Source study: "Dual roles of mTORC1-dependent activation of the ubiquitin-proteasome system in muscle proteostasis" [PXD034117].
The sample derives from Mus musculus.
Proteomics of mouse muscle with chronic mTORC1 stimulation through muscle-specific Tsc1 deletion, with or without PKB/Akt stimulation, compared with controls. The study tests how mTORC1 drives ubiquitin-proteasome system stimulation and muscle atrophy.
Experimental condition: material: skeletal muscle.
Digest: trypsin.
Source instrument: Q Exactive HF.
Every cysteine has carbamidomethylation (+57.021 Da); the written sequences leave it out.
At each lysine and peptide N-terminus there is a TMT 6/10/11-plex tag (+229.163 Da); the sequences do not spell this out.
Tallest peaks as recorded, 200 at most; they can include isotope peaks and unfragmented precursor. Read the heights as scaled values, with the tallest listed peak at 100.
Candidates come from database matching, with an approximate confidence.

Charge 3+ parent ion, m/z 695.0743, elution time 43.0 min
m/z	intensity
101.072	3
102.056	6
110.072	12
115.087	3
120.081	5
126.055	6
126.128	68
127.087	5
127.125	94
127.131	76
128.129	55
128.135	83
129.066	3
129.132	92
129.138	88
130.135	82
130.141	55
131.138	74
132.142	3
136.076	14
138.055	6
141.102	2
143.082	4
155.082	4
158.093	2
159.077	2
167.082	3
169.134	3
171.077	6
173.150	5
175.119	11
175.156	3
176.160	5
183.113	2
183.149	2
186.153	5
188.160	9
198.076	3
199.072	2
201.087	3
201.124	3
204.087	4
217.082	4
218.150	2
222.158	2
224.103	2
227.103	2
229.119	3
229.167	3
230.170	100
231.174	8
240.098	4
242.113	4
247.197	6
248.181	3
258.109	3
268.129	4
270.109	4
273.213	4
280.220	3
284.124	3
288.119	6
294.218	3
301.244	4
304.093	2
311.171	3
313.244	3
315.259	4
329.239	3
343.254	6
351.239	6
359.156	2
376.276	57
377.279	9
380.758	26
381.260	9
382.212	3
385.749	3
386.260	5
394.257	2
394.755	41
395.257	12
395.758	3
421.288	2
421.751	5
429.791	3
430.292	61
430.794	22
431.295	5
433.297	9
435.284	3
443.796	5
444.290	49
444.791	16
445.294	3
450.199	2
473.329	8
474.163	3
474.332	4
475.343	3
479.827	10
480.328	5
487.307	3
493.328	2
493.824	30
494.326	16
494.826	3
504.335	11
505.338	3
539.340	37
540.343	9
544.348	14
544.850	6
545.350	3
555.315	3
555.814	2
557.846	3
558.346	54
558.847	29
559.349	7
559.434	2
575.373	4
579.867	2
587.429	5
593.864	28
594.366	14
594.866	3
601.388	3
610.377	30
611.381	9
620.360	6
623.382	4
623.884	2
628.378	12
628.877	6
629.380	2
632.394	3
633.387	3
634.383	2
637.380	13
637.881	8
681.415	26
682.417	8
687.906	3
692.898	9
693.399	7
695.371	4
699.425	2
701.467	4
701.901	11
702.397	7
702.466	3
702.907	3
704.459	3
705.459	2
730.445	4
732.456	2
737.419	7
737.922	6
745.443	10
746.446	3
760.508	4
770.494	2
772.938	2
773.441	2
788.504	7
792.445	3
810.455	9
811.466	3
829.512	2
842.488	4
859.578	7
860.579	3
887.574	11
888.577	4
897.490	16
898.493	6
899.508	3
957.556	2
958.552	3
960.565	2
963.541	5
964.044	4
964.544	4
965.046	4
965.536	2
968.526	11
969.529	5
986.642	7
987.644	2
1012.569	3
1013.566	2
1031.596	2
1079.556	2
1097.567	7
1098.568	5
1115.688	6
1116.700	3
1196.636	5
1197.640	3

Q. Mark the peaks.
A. 376.28 (y1 +K), 539.34 (y2 +Y), 610.38 (y3 +A), 681.42 (y4 +A), 810.46 (y5 +E), 897.49 (y6 +S), 968.53 (y7 +A), 1097.57 (y8 +E), 1196.64 (y9 +V), 587.43 (b1 +K), 294.22 (b1^2+), 701.47 (b2 +N), 351.24 (b2^2+), 788.50 (b3 +S), 394.76 (b3^2+), 887.57 (b4 +V), 444.29 (b4^2+), 986.64 (b5 +V), 493.82 (b5^2+), 1115.69 (b6 +E), 558.35 (b6^2+), 593.86 (b7^2+ +A), 637.38 (b8^2+ +S), 701.90 (b9^2+ +E), 737.42 (b10^2+ +A), 772.94 (b11^2+ +A), 792.45 (y5-18), 1079.56 (y8-18), 770.49 (b3-18), 385.75 (b3-18^2+), 435.28 (b4-18^2+), 628.38 (b8-18^2+), 692.90 (b9-18^2+), 559.43 (a1), 760.51 (a3), 859.58 (a4), 115.09 (int(AA-28)), 143.08 (int(AA)), 159.08 (int(AS)), 199.07 (int(SE-18)), 201.09 (int(EA)), 201.12 (int(VE-28)), 217.08 (int(SE)), 229.12 (int(VE)), 270.11 (int(EAS-18)), 288.12 (int(EAS)), 359.16 (int(ASEA)), 102.06 (immonium E), 136.08 (immonium Y), 230.17 (tag ion), 126.13 (reporter ion), 127.13 (reporter ion), 127.13 (reporter ion), 128.13 (reporter ion), 128.14 (reporter ion), 129.13 (reporter ion), 129.14 (reporter ion), 130.14 (reporter ion), 130.14 (reporter ion), 131.14 (reporter ion), 132.14 (reporter ion isotope), 231.17 (tag ion isotope), 377.28 (y1 isotope), 395.26 (b3^2+ isotope), 395.76 (b3^2+ 2nd isotope), 444.79 (b4^2+ isotope), 445.29 (b4^2+ 2nd isotope), 494.33 (b5^2+ isotope), 494.83 (b5^2+ 2nd isotope), 540.34 (y2 isotope), 558.85 (b6^2+ isotope), 559.35 (b6^2+ 2nd isotope), 594.37 (b7^2+ isotope), 594.87 (b7^2+ 2nd isotope), 611.38 (y3 isotope), 628.88 (b8-18^2+ isotope), 629.38 (b8-18^2+ 2nd isotope), 637.88 (b8^2+ isotope), 682.42 (y4 isotope), 693.40 (b9-18^2+ isotope), 702.40 (b9^2+ isotope), 702.47 (b2 isotope), 737.92 (b10^2+ isotope), 773.44 (b11^2+ isotope), 811.47 (y5 isotope), 860.58 (a4 isotope), 888.58 (b4 isotope), 898.49 (y6 isotope), 969.53 (y7 isotope), 987.64 (b5 isotope), 1098.57 (y8 isotope), 1116.70 (b6 isotope), 1197.64 (y9 isotope)

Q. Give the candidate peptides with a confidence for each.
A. {"KNSVVEASEAAYK": 0.99}